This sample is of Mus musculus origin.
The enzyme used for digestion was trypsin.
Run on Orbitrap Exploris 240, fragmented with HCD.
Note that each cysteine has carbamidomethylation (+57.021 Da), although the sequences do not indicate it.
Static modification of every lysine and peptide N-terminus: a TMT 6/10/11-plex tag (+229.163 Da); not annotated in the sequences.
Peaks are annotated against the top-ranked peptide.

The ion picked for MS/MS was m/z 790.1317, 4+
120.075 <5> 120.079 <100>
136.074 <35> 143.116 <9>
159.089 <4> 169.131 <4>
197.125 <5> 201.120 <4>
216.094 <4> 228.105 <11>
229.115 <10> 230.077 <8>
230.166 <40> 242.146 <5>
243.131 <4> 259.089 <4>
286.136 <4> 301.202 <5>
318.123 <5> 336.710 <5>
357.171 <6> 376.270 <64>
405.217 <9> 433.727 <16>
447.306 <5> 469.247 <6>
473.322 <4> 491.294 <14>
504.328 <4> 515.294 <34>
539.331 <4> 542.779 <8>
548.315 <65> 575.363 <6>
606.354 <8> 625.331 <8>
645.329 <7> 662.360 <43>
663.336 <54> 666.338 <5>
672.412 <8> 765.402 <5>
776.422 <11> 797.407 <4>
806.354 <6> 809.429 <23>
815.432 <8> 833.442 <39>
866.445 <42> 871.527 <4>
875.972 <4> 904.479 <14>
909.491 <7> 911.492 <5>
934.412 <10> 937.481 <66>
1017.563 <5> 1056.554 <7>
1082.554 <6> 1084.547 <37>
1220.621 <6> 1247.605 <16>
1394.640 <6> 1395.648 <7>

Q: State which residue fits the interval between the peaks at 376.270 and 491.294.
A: The residue mass of aspartate (D) is 115.027, which matches the gap of 115.024.

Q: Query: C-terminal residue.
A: Lysine, K.

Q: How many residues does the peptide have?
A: It has 25 residues.

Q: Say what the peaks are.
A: 376.270 (y1 +K); 491.294 (y2 +D); 548.315 (y3 +G); 663.336 (y4 +D); 776.422 (y5 +L); 833.442 (y6 +G); 904.479 (y7 +A); 1017.563 (y8 +L); 301.202 (b1 +A); 515.294 (b3 +VD); 662.360 (b4 +F); 809.429 (b5 +F); 866.445 (b6 +G); 937.481 (b7 +A); 1084.547 (b8 +F); 1247.605 (b9 +Y); 1394.640 (b10 +M[Oxidation]); 645.329 (y4-18); 815.432 (y6-18); 909.491 (a7); 1056.554 (a8); 201.120 (VE-28 internal); 216.094 (NT internal); 229.115 (VE internal); 242.146 (LAG internal); 243.131 (EL internal); 286.136 (GLD internal); 318.123 (TTD internal); 357.171 (AGLD internal); 120.079 (immonium F); 136.074 (immonium Y); 230.166 (tag ion); 1395.648 (b10 13C)

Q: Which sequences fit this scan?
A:
1) AVDFFGAFYM[Oxidation]SNTTDVELAGLDGDK 99%

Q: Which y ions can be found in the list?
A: y1, y2, y3, y4, y5, y6, y7 and y8.